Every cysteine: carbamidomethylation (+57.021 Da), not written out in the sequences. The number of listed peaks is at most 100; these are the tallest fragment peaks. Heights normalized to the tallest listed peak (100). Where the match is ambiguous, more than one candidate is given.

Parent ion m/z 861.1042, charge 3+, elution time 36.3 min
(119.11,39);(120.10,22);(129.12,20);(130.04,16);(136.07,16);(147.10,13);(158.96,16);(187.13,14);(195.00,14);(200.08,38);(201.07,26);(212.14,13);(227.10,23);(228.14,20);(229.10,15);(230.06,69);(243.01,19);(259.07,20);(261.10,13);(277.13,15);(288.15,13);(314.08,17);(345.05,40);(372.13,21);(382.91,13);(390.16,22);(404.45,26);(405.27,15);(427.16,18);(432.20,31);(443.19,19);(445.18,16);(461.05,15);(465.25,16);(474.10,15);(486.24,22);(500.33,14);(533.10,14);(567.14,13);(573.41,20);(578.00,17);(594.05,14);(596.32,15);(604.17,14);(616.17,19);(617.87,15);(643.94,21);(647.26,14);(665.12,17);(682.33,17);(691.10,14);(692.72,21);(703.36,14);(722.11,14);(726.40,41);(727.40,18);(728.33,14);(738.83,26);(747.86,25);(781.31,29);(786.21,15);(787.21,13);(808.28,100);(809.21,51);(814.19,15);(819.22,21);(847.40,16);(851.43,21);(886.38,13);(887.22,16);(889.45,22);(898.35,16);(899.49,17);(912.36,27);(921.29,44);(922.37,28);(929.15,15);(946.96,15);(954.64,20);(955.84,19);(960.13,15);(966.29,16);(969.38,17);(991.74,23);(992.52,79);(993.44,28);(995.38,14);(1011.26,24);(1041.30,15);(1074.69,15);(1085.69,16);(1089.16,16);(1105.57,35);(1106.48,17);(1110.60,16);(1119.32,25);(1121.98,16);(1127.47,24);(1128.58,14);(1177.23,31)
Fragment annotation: 136.07 is Y immonium; 147.10 is y1; 230.06 is b2; 345.05 is b3; 432.20 is b4; 567.14 is y4; 617.87 is b11++; 682.33 is b12++; 738.83 is y13++ or b13++; 808.28 is y7; 809.21 is y7 13C; 921.29 is y8; 922.37 is y8 13C; 954.64 is y17++; 992.52 is y9; 993.44 is y9 13C; 1011.26 is y18++; 1105.57 is y10 or b10; 1119.32 is y20++
Proposed peptides:
1. TQDSEINGFIEELIALPSGYKEK | 0.99
Molecular formula: C115H181N27O40; Calculated monoisotopic mass: 2580.2959 Da; Precursor mass error: -2.0 ppm; Explained intensity: 31%; Bond coverage: 12 of 22; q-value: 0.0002; Precursor neutral mass: 2580.291 Da

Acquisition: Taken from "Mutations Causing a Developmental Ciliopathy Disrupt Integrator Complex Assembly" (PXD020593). The study's record names Drosophila melanogaster and Homo sapiens. Proteolysis: trypsin. Which instrument? Orbitrap Fusion. Fragment masses are of low resolution, good to about 0.5 m/z.